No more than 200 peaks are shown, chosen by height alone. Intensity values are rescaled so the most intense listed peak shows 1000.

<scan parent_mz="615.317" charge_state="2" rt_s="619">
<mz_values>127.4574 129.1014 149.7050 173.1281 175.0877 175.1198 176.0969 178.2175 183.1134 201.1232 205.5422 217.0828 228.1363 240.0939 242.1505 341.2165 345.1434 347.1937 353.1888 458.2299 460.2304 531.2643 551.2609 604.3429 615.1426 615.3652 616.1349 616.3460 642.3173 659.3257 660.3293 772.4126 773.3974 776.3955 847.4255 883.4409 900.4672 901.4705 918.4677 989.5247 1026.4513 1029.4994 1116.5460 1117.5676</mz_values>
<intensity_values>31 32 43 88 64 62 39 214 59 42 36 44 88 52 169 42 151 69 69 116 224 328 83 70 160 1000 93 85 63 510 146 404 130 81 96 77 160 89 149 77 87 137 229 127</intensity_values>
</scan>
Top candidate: ISEQLQAGNNR - 0.99
Formula: C49H84N18O19 | Theoretical neutral mass: 1228.6160 Da | Cleavages seen: 8 of 10 | Stretches of unproven order: G8-N10
Annotation:
173.1281 a2
175.1198 y1
183.1134 b2-H2O
201.1232 b2
217.0828 internal-SE
242.1505 internal-QL
345.1434 internal-SEQ
458.2299 b4
460.2304 y4
531.2643 y5
659.3257 y6
660.3293 y6 iso1
772.4126 y7
883.4409 y8-NH3
900.4672 y8
901.4705 y8 iso1
1029.4994 y9
1116.5460 y10

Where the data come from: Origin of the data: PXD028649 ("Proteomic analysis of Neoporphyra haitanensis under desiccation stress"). The sample was sourced from Pyropia haitanensis. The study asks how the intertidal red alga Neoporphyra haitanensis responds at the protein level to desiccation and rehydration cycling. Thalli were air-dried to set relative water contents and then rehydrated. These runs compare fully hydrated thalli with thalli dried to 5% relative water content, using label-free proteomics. Recorded for this sample: material: thalli; treatment: hydrated (control). Digestion was done with trypsin. Data were collected with HCD fragmentation on Orbitrap Fusion Lumos.